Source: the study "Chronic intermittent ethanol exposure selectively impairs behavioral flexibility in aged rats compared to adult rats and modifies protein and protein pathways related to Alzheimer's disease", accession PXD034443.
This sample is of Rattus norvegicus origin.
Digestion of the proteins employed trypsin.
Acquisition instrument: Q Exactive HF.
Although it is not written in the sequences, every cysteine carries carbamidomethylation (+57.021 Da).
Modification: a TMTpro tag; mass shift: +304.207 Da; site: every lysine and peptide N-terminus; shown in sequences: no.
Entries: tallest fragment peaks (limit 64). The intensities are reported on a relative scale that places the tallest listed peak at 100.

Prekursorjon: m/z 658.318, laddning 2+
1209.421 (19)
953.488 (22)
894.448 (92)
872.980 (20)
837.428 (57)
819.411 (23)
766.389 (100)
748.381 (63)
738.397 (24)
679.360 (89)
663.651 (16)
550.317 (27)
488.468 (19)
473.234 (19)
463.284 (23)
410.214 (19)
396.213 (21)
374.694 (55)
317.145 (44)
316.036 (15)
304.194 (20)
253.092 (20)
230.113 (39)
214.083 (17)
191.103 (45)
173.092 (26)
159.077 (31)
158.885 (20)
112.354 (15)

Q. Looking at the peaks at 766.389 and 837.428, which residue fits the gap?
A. The difference is 71.039, which corresponds to alanine (A), residue mass 71.037.

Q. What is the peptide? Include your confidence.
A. SASESAGSSGTA
Chance of being right: 0.99

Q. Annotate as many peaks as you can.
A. 159.077 internal AS, 173.092 y2-H2O+, 191.103 y2+, 230.113 y3-H2O+, 317.145 y4-H2O+, 463.284 b2+, 550.317 b3+, 679.360 b4+, 738.397 a5+, 748.381 b5-H2O+, 766.389 b5+, 819.411 b6-H2O+, 837.428 b6+, 894.448 b7+

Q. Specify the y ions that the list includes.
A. y2.

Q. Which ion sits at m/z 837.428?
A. At m/z 837.428: b6+, corresponding to the first 6 residues (SASESA), charge 1+.

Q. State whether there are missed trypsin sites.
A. Zero.

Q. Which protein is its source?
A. Receptor expression-enhancing protein (Reep1, A0A8I6GDV4), residues 199 to 210.